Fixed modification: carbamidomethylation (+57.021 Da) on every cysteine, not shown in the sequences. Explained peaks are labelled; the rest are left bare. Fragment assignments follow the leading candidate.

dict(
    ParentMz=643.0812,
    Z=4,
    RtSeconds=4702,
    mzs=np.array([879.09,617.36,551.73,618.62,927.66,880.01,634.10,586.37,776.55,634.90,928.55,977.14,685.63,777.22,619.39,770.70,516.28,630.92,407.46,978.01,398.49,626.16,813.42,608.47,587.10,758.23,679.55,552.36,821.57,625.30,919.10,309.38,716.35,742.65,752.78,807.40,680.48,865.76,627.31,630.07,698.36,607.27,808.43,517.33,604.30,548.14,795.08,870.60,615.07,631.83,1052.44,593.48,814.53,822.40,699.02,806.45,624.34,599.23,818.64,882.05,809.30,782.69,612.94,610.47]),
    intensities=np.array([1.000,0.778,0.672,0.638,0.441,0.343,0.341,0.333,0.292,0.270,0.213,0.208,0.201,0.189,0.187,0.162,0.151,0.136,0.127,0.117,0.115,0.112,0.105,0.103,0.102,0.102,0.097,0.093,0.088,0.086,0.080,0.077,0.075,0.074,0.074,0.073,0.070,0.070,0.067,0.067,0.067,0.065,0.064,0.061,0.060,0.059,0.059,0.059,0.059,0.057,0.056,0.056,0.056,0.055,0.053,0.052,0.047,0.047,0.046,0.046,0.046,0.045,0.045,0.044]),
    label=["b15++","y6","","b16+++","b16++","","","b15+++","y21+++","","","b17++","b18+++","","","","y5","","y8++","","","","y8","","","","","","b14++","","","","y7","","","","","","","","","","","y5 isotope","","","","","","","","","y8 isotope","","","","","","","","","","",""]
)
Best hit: NQAQNIILHEHEDVDPVTGLAQK 99%
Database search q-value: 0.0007 | Order not fixed by the main ion series: N1-Q2, A3-V14, G19-K23

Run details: The material is from Magallana gigas. Experimental condition: material: gill mitochondria; extract: phosphoprotein-enriched mitochondrial proteins. Digestion of the proteins employed trypsin. Fragmentation mode: CID. Fragment m/z values are accurate only to about 0.5.